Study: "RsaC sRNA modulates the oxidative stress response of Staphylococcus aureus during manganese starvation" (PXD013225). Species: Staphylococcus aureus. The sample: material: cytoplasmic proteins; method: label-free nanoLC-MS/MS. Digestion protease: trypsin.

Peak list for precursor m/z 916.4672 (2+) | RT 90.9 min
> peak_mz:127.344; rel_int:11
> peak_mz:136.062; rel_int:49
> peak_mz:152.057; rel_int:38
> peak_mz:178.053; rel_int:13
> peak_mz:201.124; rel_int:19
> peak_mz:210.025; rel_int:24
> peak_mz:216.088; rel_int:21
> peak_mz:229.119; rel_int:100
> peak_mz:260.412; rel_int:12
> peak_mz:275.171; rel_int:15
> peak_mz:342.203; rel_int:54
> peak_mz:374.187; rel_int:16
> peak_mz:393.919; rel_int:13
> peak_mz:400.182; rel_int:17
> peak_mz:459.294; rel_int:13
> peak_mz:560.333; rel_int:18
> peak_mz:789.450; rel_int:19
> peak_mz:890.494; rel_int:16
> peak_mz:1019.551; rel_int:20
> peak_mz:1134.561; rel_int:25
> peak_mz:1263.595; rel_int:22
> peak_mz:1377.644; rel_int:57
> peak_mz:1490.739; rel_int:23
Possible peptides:
  VEILNEDETTQTALQK [99%]
Modifications: none
Calculated monoisotopic mass: 1830.9211 Da
Precursor mass error: -0.7 ppm
Measured neutral mass: 1830.920 Da
Peak annotations:
| m/z | ion |
|---|---|
| 275.171 | y2 |
| 459.294 | y4 |
| 560.333 | y5 |
| 789.450 | y7 |
| 890.494 | y8 |
| 1019.551 | y9 |
| 1134.561 | y10 |
| 1263.595 | y11 |
| 1377.644 | y12 |
| 1490.739 | y13 |
| 229.119 | b2 |
| 342.203 | b3 |
| 201.124 | a2 |